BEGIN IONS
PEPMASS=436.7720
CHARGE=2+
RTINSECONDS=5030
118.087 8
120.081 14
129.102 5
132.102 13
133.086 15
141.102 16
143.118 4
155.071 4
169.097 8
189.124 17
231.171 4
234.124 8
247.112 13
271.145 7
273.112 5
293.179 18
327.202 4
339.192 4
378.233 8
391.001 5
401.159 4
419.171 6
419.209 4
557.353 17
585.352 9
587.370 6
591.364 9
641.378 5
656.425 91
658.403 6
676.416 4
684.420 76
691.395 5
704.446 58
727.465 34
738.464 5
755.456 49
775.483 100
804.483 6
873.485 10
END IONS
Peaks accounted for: 118.087 = y1 +V | 189.124 = y2 +A | 591.364 = y5 +RFV | 704.446 = y6 +L | 775.483 = y7 +A | 169.097 = b2 +PA | 585.352 = b5 +LRF | 293.179 = b5(2+) | 684.420 = b6 +V | 755.456 = b7 +A | 378.233 = b7(2+) | 141.102 = a2 | 557.353 = a5 | 656.425 = a6 | 727.465 = a7 | 120.081 = immonium F
Proposed peptides: {"PALRFVAV": "near certain, 99%"}
Elemental formula: C42H69N11O9 | Theoretical neutral mass: 871.5280 Da | Precursor mass error: +1.7 ppm | Matched intensity: 78% | Protein match: Tartrate-resistant acid phosphatase type 5 (ACP5, P13686) | Species: Homo sapiens | Neutral mass: 871.529 Da | Stretches of unproven order: R4-F5

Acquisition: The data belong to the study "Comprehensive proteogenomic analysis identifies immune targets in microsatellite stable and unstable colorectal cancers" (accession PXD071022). The sample was prepared from Homo sapiens. Conditions of this sample: material: primary tumor tissue (colon); clinical group: colorectal adenocarcinoma; extract: HLA class I peptides (W6/32 immunoprecipitation). Protease: none. Spectra were acquired on Orbitrap Ascend.